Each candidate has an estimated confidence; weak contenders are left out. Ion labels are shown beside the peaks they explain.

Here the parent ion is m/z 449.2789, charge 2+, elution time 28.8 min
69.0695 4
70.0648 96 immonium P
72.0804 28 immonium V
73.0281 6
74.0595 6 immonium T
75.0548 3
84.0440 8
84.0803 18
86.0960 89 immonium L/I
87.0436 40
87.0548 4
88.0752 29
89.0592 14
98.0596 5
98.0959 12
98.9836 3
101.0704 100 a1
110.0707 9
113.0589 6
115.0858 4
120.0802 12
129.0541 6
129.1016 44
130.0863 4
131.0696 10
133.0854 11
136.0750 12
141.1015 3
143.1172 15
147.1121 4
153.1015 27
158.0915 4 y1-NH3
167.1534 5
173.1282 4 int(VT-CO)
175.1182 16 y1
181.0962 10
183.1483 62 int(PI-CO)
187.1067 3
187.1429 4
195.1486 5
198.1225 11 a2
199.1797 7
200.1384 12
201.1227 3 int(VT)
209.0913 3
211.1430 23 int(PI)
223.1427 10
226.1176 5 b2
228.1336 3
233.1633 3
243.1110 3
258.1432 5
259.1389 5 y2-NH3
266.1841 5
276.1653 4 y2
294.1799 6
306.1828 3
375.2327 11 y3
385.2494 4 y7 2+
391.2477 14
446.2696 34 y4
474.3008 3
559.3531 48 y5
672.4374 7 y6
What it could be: {"[Carbamidomethyl]-APIIAVTR": 0.90}
Elemental formula: C40H72N12O11
Calculated monoisotopic mass: 896.5444 Da
Precursor neutral mass: 896.543 Da

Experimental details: Peptides were produced with trypsin as the protease. Fragmentation by HCD.